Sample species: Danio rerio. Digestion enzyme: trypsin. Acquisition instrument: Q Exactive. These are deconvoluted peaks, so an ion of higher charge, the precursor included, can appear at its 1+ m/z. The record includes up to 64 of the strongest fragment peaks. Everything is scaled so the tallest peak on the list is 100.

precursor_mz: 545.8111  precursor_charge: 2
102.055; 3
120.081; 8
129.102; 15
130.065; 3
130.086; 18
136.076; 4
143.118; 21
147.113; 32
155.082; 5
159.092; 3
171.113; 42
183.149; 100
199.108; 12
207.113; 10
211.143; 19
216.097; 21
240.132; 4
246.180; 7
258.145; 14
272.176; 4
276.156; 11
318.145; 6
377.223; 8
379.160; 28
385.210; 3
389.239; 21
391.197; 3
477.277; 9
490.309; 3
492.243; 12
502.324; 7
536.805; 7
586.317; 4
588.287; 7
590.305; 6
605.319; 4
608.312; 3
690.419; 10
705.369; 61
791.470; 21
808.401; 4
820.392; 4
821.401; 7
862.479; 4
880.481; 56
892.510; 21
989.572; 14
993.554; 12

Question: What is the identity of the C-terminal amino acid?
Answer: It is lysine (K).

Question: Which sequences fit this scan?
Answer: TPTTSLLMVK
How sure: 0.99

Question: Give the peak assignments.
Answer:
y1-H2O	129.102
y1-NH3	130.086
y1	147.113
a2	171.113
b2	199.108
y2	246.180
y3	377.223
y4	490.309
p-H2O^2+	536.805
y6	690.419
y7	791.470
y8	892.510
y9	989.572

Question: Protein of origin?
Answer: Titin isoform X1 (ttn.2, A0AC58GHF7), residues 17648 to 17657.

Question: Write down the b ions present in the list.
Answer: b2.

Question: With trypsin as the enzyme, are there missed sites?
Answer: No.